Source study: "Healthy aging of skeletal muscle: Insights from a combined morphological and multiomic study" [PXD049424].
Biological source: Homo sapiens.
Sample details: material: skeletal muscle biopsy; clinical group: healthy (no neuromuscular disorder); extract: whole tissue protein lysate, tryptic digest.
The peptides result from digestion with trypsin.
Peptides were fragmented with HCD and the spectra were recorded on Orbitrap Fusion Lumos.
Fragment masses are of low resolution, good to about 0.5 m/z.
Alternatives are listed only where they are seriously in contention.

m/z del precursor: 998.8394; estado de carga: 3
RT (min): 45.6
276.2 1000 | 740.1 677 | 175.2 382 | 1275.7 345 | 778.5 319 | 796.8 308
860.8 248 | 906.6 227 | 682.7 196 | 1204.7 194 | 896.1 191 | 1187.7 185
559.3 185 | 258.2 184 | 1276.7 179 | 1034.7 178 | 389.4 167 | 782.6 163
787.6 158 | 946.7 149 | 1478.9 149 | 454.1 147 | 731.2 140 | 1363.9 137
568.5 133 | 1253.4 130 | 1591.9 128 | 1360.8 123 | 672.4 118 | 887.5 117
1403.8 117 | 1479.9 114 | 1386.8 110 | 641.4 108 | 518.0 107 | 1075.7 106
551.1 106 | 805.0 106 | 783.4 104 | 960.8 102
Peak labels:
mz,ion
276.2,y2
389.4,y3
946.7,y8
1075.7,y9
1204.7,y10
1275.7,y11
1403.8,y12
641.4,b6
778.5,b7
906.6,b8
454.1,b8^2+
1034.7,b9
518.0,b9^2+
568.5,b10^2+
1363.9,b12
682.7,b12^2+
1478.9,b13
1591.9,b14
796.8,b14^2+
860.8,b15^2+
896.1,b16^2+
960.8,b17^2+
1253.4,b22^2+
258.2,y2-H2O
1386.8,y12-NH3
731.2,b13-H2O^2+
787.6,b14-H2O^2+
740.1,b13^2+ or y19^3+
1276.7,y11 13C
1479.9,b13 13C
Proposed peptide: KALQEAHQQTLDDLQAEEDKVNTLT[+27.9949]K, 70%; alternatively KALQEAHQQTLDDLQAEEDK[+27.9949]VNTLTK, 15%
The doubt is over which residue is modified.
Observed mass: 2993.496 Da